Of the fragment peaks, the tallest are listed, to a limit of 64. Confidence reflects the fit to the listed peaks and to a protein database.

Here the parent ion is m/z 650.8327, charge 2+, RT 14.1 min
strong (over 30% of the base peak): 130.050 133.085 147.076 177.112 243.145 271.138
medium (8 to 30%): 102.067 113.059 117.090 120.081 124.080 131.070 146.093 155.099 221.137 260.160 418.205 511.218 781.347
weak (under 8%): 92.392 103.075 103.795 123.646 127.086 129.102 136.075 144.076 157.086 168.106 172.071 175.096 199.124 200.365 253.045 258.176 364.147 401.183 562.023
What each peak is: 147.076 -> y1, 260.160 -> y2, 172.071 -> b1, 271.138 -> b2, 418.205 -> b3, 781.347 -> b6, 130.050 -> y1-NH3, 401.183 -> b3-NH3, 144.076 -> a1, 243.145 -> a2, 364.147 -> int FTD, 511.218 -> int FFTD, 120.081 -> imm F
Ranking:
#1 [Carbamidomethyl]-NVFFTDFIIQ: probable, 85%
#2 something else: outside chance, 15%
PTMs: carbamidomethylation on the N-terminus
Formula: C63H89N13O17
Precursor mass error: +0.7 ppm
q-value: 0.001
From protein: Flagellar protein FliL (fliL, A0AB37V1A8)
Protein positions: 174-183
Protein's organism: Helicobacter pylori
Precursor neutral mass: 1299.651 Da

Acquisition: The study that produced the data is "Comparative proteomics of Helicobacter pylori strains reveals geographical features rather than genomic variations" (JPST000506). Conditions of this sample: organism: Helicobacter pylori. The digest was prepared with trypsin.